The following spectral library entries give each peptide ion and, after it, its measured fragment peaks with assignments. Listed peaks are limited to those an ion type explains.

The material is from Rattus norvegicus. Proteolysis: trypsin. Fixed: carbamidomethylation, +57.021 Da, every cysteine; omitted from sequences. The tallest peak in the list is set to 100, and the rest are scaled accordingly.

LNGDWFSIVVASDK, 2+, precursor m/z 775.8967
[
- (965.5322,33.76) [y9]
- (818.4613,44.65) [y8]
- (618.3448,28.10) [y6]
- (519.2767,41.82) [y5]
- (420.2082,56.35) [y4]
- (402.1977,13.72) [y4-H2O]
- (400.1821,11.30) [b4]
- (383.1546,12.32) [b4-NH3]
- (349.1715,52.54) [y3]
- (348.1897,13.55) [internal-FSI]
- (334.1540,10.27) [internal-WF]
- (302.1127,6.93) [internal-DW]
- (300.1909,17.15) [internal-SIV]
- (287.0984,31.01) [internal-NGD]
- (285.1553,17.29) [b3]
- (274.1177,10.45) [internal-DW-CO]
- (262.1396,26.25) [y2]
- (228.1339,39.16) [b2]
- (211.1076,23.51) [b2-NH3]
- (201.1232,17.13) [internal-SI]
- (200.1393,13.32) [a2]
- (183.1129,41.89) [internal-SI-H2O]
- (172.0713,29.00) [internal-NG]
- (171.1126,11.54) [internal-VA]
- (159.0916,100.00) [W immonium]
- (147.1127,24.95) [y1]
- (130.0861,14.72) [y1-NH3]
- (129.1021,30.30) [y1-H2O]
- (120.0809,28.61) [F immonium]
]
Confidence: secure, 99%

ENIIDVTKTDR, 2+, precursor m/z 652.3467
[
- (947.5156,44.78) [y8]
- (834.4304,70.11) [y7]
- (719.4026,36.34) [y6]
- (620.3345,22.42) [y5]
- (339.1644,15.93) [b3-H2O]
- (244.0925,100.00) [b2]
- (226.0820,52.15) [b2-H2O]
- (175.1189,64.09) [y1]
]
Confidence: secure, 99%

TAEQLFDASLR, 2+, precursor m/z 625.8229
[
- (1078.5470,18.23) [y9]
- (949.5073,20.10) [y8]
- (821.4515,53.47) [y7]
- (708.3683,60.89) [y6]
- (561.3004,40.16) [y5]
- (446.2725,71.48) [y4]
- (263.1020,15.60) [internal-FD]
- (258.1086,25.10) [internal-EQ]
- (240.0977,36.69) [internal-EQ-H2O]
- (175.1189,38.11) [y1]
- (173.0922,80.96) [b2]
- (145.0972,100.00) [a2]
- (120.0811,65.04) [F immonium]
- (102.0554,22.60) [E immonium]
- (101.0715,26.90) [Q immonium]
]
Confidence: secure, 99%